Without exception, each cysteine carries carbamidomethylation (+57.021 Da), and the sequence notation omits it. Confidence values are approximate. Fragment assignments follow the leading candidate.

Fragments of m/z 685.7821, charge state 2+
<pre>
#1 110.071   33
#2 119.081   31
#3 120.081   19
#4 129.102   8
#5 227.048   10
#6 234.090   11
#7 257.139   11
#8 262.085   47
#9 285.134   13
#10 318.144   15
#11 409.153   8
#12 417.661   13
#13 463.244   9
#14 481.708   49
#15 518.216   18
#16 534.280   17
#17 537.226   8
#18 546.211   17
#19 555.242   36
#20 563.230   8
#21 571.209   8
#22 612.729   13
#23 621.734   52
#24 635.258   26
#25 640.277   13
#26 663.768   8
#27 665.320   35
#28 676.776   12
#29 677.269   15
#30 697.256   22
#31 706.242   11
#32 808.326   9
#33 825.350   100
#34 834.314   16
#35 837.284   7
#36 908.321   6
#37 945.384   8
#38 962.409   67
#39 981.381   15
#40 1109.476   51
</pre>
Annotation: {"y6": 825.350, "y7": 962.409, "y8": 1109.476, "y7 2+": 481.708, "b2": 262.085, "y8 2+": 555.242, "y5": 665.320, "Imm-H": 110.071, "y9 2+": 635.258, "Imm-F": 120.081, "a4": 518.216, "b4": 546.211, "y4": 534.280, "precursor-NH3 2+": 677.269, "int FH": 285.134, "b9 2+": 612.729, "precursor-H2O 2+": 676.776, "int FH-CO": 257.139, "a2": 234.090, "b5": 706.242, "y3": 463.244, "y6-NH3": 808.326, "b3": 409.153, "y7-NH3": 945.384, "y1-H2O": 129.102, "b6": 837.284, "b7": 908.321}
Candidate: TCFHCMACRK (99%)
Mods: only the fixed ones
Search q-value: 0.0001
Source protein: Cysteine and glycine-rich protein 3 (CSRP3, P50461)
Organism: Homo sapiens
Neutral mass: 1369.550 Da
Order not shown by the fragments: C8-R9

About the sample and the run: The sample was obtained from Homo sapiens. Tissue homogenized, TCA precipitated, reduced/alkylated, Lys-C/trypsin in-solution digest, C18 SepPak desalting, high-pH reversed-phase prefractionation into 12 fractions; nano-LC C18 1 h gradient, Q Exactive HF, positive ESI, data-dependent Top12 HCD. Proteins were proteolysed with trypsin. Fragmented using HCD.